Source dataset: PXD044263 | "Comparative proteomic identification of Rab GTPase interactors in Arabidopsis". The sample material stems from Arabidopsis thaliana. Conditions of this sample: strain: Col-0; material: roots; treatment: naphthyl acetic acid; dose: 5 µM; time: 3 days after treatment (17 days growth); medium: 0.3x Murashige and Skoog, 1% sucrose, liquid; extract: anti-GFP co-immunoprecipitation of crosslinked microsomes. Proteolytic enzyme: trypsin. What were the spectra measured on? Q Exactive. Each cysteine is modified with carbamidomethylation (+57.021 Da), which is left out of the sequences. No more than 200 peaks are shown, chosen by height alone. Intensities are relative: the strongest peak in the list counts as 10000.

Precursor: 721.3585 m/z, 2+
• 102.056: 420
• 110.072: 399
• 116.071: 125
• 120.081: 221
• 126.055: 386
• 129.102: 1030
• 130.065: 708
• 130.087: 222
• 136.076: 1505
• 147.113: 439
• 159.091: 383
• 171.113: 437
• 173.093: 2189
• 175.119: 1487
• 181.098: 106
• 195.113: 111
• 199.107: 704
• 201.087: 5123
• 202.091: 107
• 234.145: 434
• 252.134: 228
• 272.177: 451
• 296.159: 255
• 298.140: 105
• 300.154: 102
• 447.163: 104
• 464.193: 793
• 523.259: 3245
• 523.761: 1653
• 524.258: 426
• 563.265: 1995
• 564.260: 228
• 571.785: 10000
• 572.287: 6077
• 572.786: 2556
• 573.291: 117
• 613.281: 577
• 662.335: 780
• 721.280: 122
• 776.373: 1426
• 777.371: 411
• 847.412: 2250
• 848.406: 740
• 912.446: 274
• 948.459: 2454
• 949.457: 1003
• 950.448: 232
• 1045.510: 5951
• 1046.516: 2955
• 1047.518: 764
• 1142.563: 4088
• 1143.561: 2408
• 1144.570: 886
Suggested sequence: AEVPPTANVVCER, 99%
PTMs: only the fixed ones; Theoretical neutral mass: 1440.7031 Da; Mass error: -0.5 ppm; Intensity explained: 87%; Bonds covered: 10 of 12; Observed mass: 1440.702 Da
Matched peaks: 175.119 y1, 464.193 y3, 563.265 y4, 662.335 y5, 776.373 y6, 847.412 y7, 948.459 y8, 1045.510 y9, 523.259 y9^2+, 1142.563 y10, 571.785 y10^2+, 201.087 b2, 300.154 b3, 447.163 y3-17, 173.093 a2, 171.113 int(PT-28), 181.098 int(PT-18), 195.113 int(PP), 199.107 int(PT), 296.159 int(PPT), 102.056 imm. E, 202.091 b2 isotope, 523.761 y9^2+ isotope, 572.287 y10^2+ isotope, 572.786 y10^2+ 2nd isotope, 573.291 y10^2+ 3rd isotope, 777.371 y6 isotope, 949.457 y8 isotope, 1046.516 y9 isotope, 1047.518 y9 2nd isotope, 1143.561 y10 isotope, 1144.570 y10 2nd isotope